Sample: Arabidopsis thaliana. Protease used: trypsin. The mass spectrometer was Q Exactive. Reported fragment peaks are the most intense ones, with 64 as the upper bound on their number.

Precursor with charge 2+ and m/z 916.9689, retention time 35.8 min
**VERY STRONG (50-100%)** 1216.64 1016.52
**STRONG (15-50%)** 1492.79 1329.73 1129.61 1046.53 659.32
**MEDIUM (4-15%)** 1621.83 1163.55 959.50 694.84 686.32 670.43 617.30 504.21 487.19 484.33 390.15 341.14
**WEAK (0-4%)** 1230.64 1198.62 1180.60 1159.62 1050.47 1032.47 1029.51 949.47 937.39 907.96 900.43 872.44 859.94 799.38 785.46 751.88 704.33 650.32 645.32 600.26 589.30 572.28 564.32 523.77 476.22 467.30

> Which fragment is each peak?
{"y11": 1216.64, "y9": 1016.52, "y12": 1329.73, "y13": 1492.79, "y10": 1129.61, "y4": 484.33, "b4": 504.21, "y6": 670.43, "y14": 1621.83, "y8": 959.50, "b4-NH3": 487.19, "b6-H2O": 686.32, "b5": 617.30, "y11-H2O": 1198.62, "y7": 785.46, "a4": 476.22, "y4-NH3": 467.30, "b6": 704.33, "a5": 589.30, "y15++": 859.94, "parent-H2O++": 907.96}

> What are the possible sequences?
NPEYISLGC[+71.0371]DSVPVLR (confidence 0.90)

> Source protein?
Beta-amylase 3, chloroplastic (BAM3, O23553), residues 205 to 220; number of other genes with the same peptide: 1.

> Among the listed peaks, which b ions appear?
b4, b5 and b6.

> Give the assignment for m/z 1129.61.
m/z 1129.61 is due to y10, that is, the last 10 residues (LGCDSVPVLR), charge 1+.